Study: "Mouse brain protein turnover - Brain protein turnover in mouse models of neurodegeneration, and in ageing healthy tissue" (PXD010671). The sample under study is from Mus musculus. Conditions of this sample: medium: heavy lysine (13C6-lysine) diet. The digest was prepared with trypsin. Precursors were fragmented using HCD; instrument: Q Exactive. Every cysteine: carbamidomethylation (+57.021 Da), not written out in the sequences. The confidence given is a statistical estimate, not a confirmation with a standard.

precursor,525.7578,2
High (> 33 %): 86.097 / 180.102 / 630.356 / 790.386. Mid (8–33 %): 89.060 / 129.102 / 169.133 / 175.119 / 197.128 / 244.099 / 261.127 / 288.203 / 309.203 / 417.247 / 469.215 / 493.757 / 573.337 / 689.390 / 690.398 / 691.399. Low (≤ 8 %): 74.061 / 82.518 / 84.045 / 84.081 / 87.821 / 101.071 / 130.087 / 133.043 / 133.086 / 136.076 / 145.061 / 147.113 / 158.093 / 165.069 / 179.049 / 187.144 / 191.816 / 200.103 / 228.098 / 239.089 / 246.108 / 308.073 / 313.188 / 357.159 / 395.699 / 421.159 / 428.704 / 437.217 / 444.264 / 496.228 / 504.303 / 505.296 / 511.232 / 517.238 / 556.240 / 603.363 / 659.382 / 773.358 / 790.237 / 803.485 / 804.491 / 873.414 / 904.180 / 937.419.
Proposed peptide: LM(ox)CGGVEIR (0.99)
PTMs: oxidation on M2; Monoisotopic mass: 1049.4998 Da; Error: +1.2 ppm; Backbone bonds with an ion: 7 of 8; Order taken from the database: G5-V6
Peak annotations: [(175.119, "y1"), (288.203, "y2"), (417.247, "y3"), (573.337, "y5"), (630.356, "y6"), (790.386, "y7"), (395.699, "y7(2+)"), (937.419, "y8"), (469.215, "y8(2+)"), (261.127, "b2"), (421.159, "b3"), (158.093, "y1-NH3"), (773.358, "y7-NH3"), (437.217, "y8-CH4SO(2+)"), (197.128, "b2-CH4SO"), (357.159, "b3-CH4SO"), (493.757, "p-CH4SO(2+)"), (517.238, "p-NH3(2+)"), (308.073, "internal M(ox)C"), (84.045, "imm(E-H2O)"), (86.097, "imm(L/I)"), (133.043, "imm(C(cam))")]